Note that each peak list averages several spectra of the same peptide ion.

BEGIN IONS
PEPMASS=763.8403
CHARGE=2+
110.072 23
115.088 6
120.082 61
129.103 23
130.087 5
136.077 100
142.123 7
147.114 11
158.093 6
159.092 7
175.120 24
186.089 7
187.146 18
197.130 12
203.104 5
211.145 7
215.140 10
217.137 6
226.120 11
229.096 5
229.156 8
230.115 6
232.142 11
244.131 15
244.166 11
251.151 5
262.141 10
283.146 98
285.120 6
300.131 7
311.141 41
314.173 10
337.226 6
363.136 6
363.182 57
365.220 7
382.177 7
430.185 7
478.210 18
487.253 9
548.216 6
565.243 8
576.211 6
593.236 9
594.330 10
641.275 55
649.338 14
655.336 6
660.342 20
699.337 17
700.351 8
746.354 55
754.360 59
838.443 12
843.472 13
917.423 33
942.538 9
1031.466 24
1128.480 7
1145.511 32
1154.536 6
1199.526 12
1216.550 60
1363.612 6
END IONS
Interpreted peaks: imm. F (120.082), imm. Y (136.077), y1-17 (158.093), y1 (175.120), int. AN (186.089), int. NN (229.096), y2 (232.142), a2 (283.146), int. ANN (300.131), b2 (311.141), y3 (363.182), b3 (382.177), y4 (478.210), b5-17 (593.236), y5 (641.275), y6 (754.360), y7 (917.423), y8 (1031.466), y9-17 (1128.480), y9 (1145.511), y10-17 (1199.526), y10 (1216.550), y11 (1363.612)
Peptide: YFANNYIYDMGR, very high
Modifications: none
Backbone bonds with an ion: 11 of 11
Protein: Nucleoside-specific channel-forming protein Tsx (tsx, P0A927)
Species: Escherichia coli
Order not shown by the fragments: none

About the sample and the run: In terms of species, the sample is from Escherichia coli. Fragmentation = HCD.